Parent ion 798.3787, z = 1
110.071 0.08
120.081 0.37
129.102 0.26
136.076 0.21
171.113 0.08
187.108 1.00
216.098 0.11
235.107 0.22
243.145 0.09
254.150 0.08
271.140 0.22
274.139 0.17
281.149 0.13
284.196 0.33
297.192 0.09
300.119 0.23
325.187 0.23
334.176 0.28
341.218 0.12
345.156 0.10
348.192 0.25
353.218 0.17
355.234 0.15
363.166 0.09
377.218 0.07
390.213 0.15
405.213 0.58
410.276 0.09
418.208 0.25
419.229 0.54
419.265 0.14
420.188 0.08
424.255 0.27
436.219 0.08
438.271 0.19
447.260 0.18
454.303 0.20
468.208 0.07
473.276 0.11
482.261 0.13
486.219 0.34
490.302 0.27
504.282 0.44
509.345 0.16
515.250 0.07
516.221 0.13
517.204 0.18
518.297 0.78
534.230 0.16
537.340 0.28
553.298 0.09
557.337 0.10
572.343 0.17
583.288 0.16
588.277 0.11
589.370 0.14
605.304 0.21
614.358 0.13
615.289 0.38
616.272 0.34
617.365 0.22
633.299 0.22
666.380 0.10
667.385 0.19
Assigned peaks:
- y(5), 436.22
- y(6) +F, 583.29
- b(2) +NT, 216.10
- b(3) +F, 363.17
- b(4) +G, 420.19
- b(6) +GG, 534.23
- b(7) +V, 633.30
- b(6)-H2O, 516.22
- b(6)-NH3, 517.20
- b(7)-H2O, 615.29
- b(7)-NH3, 616.27
- a(7), 605.30
- Imm-F, 120.08
Peptide matches:
  NTFGGGVF (prob. 99%)
Modified residues: none
Molecular formula: C37H51N9O11
Calculated monoisotopic mass: 797.3708 Da
Bonds covered: 5 of 7
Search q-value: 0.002

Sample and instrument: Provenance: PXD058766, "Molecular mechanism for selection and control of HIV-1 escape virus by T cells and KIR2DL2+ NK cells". The study covers Homo sapiens and Human immunodeficiency virus 1. The sample: strain: CD4.221-C*12:02; material: B lymphoblastoid cells; treatment: HIV-1 NL4-3 PolV472A infection; genotype: virus Pol V472A mutant; time: 3 days post infection; extract: HLA class I peptides (W6/32 immunoprecipitation); fraction: odd fraction pool. Protease: none. The instrument used was Q Exactive HF.